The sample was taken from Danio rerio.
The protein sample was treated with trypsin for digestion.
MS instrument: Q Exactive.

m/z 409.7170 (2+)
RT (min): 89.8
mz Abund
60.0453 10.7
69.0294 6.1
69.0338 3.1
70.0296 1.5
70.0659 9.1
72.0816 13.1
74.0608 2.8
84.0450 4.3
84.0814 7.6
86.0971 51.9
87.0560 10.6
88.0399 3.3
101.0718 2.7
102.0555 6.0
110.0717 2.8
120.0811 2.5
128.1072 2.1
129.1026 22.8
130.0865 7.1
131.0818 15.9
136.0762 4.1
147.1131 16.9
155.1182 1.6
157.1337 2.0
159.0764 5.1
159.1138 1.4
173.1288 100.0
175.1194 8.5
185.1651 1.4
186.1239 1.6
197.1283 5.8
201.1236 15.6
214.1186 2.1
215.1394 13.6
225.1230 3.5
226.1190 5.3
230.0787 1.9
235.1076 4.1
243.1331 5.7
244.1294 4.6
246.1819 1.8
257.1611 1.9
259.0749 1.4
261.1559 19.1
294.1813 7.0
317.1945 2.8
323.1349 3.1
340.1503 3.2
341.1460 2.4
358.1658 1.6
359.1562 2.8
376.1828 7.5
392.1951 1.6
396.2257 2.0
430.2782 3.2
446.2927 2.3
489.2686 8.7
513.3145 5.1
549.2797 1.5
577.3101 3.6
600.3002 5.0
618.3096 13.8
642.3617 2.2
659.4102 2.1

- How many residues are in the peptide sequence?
  Residues: 7.

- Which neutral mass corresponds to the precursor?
  Evaluating 2 × (m/z − 1.00728) gives 817.419 Da.

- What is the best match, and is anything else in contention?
  SLELDNK
Match probability: 0.99

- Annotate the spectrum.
  60.0453 -> a1+ | 84.0450 -> imm. E-H2O | 84.0814 -> imm. K-NH3 | 86.0971 -> imm. L/I | 87.0560 -> imm. N | 88.0399 -> imm. D | 102.0555 -> imm. E | 129.1026 -> y1-H2O+ | 130.0865 -> y1-NH3+ | 147.1131 -> y1+ | 173.1288 -> a2+ | 201.1236 -> b2+ | 215.1394 -> int. LE-CO | 225.1230 -> int. LE-H2O | 230.0787 -> int. DN | 243.1331 -> int. LE | 244.1294 -> y2-NH3+ | 261.1559 -> y2+ | 359.1562 -> y3-NH3+ | 376.1828 -> y3+ | 489.2686 -> y4+ | 600.3002 -> y5-H2O+ | 618.3096 -> y5+

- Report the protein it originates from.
  Eukaryotic translation elongation factor 1 delta a (Guanine nucleotide exchange protein) isoform X1 (eef1da, A0A8M6Z1P2), residues 275 to 281.

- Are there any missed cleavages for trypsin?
  It has none.

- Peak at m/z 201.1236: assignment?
  m/z 201.1236 corresponds to b2+, i.e. the first 2 residues (SL), charge 1+.